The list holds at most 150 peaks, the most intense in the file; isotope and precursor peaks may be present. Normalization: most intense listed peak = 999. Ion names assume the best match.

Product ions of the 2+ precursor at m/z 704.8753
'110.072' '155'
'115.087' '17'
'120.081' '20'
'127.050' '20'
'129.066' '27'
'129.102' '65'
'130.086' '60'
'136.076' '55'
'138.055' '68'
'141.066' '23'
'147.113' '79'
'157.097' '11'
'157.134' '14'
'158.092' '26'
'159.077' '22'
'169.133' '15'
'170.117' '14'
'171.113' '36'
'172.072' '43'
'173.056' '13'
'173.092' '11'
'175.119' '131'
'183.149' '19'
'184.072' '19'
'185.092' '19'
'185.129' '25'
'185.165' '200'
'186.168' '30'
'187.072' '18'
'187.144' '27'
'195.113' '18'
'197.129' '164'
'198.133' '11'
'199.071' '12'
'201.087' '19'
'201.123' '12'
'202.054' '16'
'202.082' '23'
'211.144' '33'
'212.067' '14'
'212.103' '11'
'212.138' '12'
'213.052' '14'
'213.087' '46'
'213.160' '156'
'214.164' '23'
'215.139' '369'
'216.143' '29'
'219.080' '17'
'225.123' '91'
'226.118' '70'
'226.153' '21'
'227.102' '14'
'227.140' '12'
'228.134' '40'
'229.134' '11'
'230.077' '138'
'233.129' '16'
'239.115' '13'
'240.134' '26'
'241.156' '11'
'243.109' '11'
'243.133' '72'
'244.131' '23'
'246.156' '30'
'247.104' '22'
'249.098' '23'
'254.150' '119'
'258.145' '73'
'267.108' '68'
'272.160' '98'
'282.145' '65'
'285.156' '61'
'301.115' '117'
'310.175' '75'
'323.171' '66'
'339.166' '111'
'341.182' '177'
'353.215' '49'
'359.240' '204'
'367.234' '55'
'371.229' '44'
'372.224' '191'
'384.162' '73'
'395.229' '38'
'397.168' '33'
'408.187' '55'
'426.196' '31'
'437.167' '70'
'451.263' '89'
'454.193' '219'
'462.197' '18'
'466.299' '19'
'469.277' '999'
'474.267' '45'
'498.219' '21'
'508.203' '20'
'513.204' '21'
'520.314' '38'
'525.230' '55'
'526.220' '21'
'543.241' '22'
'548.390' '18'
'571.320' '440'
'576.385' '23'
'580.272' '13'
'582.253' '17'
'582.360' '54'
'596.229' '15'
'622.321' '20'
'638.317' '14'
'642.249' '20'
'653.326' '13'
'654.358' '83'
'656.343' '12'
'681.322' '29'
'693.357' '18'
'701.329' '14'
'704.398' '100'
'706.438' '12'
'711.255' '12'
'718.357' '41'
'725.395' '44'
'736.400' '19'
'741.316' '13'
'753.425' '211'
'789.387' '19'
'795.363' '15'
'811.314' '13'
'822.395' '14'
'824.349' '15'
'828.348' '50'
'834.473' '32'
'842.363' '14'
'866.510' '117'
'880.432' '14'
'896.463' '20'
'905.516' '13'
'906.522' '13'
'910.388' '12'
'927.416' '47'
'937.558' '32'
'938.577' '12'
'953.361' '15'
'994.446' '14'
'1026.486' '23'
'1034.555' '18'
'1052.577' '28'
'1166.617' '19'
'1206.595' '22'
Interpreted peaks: 129.102 y1-H2O, 130.086 y1-NH3, 147.113 y1, 215.139 a2, 216.143 a2 iso1, 225.123 b2-H2O, 243.133 b2, 258.145 y2-NH3, 285.156 int LGN, 301.115 int NDA, 323.171 int PPQ, 339.166 b3-H2O, 372.224 y3, 451.263 y4-H2O, 454.193 b4-H2O, 469.277 y4, 525.230 b5-H2O, 526.220 b5-NH3, 543.241 b5, 582.360 y5, 638.317 b6-H2O, 736.400 y7-NH3, 753.425 y7, 866.510 y8, 1034.555 y10-H2O, 1052.577 y10, 1166.617 y11
Putative peptide: ELNDALGNLPPQK
P(correct): 99%
Other candidates: none
Modified residues: none
Elemental formula: C61H101N17O21
Matched intensity: 40%
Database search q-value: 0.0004
Measured neutral mass: 1407.736 Da
Residues whose order the peaks leave open: E1-L2, D4-A5, G7-N8, P11-Q12

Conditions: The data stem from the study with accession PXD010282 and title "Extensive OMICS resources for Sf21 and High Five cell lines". Organisms in this study: Spodoptera frugiperda and Trichoplusia ni. The sample: strain: Sf21; material: cells; extract: tryptic peptides, high pH reversed-phase prefractionated; method: MaxQuant Andromeda peak list, HCD FTMS. Digestion protease: trypsin. Charge deconvolution was applied to those fragments whose charge was readable.